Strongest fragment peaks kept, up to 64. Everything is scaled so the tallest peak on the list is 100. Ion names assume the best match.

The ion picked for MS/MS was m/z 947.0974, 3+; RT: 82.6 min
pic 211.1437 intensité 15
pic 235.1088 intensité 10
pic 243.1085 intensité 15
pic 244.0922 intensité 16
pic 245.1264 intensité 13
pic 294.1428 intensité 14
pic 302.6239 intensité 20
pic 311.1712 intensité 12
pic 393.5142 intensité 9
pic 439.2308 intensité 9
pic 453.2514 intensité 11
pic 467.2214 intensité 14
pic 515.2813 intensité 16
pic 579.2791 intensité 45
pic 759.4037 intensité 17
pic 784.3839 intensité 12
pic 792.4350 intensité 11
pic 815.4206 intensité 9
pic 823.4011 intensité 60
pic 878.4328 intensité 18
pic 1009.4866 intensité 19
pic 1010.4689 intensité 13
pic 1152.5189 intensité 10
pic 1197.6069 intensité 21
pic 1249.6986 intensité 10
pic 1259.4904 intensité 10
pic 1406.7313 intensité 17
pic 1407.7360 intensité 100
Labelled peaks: y2 +M(ox)K = 294.1428, y5 +PST = 579.2791, y7 +PF = 823.4011, y8 +W = 1009.4866, b6 = 453.2514, y5-CH4SO = 515.2813, y7-CH4SO = 759.4037
ID: IAGPGGISMYMTADQSSYWPFPSTM(ox)K
Match probability: 0.60
Neutral mass: 2838.270 Da

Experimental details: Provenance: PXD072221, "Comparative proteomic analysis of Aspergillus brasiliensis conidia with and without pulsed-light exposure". The origin of the sample is Aspergillus brasiliensis CBS 101740. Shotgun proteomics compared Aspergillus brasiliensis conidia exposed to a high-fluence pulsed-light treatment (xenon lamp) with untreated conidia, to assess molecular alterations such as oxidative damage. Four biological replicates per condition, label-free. Proteolysis was carried out with trypsin. Instrument = Q Exactive HF.